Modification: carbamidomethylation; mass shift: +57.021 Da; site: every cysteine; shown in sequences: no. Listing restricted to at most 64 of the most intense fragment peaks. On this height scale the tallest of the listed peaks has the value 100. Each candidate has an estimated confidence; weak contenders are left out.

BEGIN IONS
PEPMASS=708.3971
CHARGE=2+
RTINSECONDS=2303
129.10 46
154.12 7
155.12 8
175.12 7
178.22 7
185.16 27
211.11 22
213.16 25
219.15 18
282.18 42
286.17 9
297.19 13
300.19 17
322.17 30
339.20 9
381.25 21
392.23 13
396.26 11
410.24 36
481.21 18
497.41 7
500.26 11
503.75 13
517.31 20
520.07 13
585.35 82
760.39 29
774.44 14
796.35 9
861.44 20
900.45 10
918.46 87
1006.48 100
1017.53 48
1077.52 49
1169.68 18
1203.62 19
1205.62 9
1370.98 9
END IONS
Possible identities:
1. VLSVVGTGADLSAAR	99%
Modified residues: none | Elemental formula: C60H106N18O21 | Cleavages seen: 8 of 14 | Taxon: Mycolicibacterium smegmatis | Measured neutral mass: 1414.780 Da
Fragment assignments: 175.12 -> y(1) | 185.16 -> a(2) | 213.16 -> b(2) | 282.18 -> b(3)-H2O | 286.17 -> int SVV | 300.19 -> b(3) | 381.25 -> b(4)-H2O | 500.26 -> y(11)-H2O^2 | 517.31 -> y(5) | 760.39 -> y(8) | 861.44 -> y(9) | 900.45 -> y(10)-H2O | 918.46 -> y(10) | 1017.53 -> y(11) | 1203.62 -> y(13)

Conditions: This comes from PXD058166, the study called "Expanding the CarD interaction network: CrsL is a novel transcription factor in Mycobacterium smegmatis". Taxonomy: Mycolicibacterium smegmatis. The sample: material: cells; genotype: CarD-FLAG; treatment: anhydrotetracycline induction; dose: 1 ng/mL anhydrotetracycline; time: stationary phase (24 h); medium: Middlebrook 7H9 with 0.2% glycerol and 0.05% Tween 80; extract: anti-FLAG immunoprecipitation eluate. Digestion was done with trypsin. Tandem mass spectra were obtained on Orbitrap Fusion Lumos by means of HCD fragmentation.